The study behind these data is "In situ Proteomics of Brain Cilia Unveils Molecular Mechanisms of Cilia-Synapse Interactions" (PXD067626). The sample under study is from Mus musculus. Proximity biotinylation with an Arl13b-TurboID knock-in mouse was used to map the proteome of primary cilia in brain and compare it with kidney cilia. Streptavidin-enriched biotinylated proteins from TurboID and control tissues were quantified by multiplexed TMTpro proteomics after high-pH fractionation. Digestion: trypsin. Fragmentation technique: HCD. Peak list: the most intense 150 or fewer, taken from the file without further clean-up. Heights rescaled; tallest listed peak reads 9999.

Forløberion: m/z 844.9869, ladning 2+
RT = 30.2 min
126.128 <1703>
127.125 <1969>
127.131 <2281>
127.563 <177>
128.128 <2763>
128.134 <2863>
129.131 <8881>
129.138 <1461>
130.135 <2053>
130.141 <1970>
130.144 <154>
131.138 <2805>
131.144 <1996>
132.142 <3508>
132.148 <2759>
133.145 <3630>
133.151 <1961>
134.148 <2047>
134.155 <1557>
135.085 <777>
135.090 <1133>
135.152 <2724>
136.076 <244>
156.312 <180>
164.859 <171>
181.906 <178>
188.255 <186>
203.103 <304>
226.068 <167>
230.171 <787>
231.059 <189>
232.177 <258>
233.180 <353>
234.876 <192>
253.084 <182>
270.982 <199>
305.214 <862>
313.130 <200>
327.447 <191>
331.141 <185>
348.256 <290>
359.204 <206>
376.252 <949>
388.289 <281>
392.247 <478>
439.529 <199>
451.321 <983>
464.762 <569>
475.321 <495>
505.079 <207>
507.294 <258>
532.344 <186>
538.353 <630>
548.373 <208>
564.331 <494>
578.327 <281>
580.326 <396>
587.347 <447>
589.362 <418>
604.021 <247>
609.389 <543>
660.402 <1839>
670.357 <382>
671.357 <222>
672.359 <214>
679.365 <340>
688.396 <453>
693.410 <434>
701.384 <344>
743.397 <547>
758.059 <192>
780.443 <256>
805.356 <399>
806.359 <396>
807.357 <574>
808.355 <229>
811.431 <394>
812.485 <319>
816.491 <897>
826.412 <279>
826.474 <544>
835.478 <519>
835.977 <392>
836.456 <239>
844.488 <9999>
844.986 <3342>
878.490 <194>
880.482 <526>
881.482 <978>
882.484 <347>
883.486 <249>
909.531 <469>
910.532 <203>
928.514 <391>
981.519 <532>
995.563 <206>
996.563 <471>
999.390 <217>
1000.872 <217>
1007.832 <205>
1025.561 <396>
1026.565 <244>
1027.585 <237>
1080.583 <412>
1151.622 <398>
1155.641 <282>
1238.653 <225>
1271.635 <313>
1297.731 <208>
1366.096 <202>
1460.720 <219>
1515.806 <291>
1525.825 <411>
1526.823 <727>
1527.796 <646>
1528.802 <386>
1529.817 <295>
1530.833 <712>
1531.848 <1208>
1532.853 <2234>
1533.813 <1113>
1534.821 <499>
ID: (tmtpro)-SSTISSNVASK(tmtpro)
Match confidence: high
Formula: C59[13C]14H127N15[15N]4O25 | Theoretical neutral mass: 1687.9602 Da | Neutral mass: 1687.959 Da | Specificity: one end was not made by the enzyme | Order not shown by the fragments: S2-T3, S6-N7
Assignments: 126.128 = reporter | 127.125 = reporter | 127.131 = reporter | 128.128 = reporter | 128.134 = reporter | 129.131 = reporter | 129.138 = reporter | 130.135 = reporter | 130.141 = reporter | 130.144 = reporter | 131.138 = reporter | 131.144 = reporter | 132.142 = reporter | 132.148 = reporter | 133.145 = reporter | 133.151 = reporter | 134.148 = reporter | 134.155 = reporter | 135.152 = reporter | 305.214 = intact tag | 392.247 = b1 | 451.321 = y1 | 538.353 = y2 | 580.326 = b3 | 609.389 = y3 | 693.410 = b4 | 780.443 = b5 | 844.986 = prec++ | 909.531 = y6 | 910.532 = y6 isotope | 981.519 = b7 | 996.563 = y7 | 1080.583 = b8 | 1151.622 = b9 | 1238.653 = b10 | 1297.731 = y10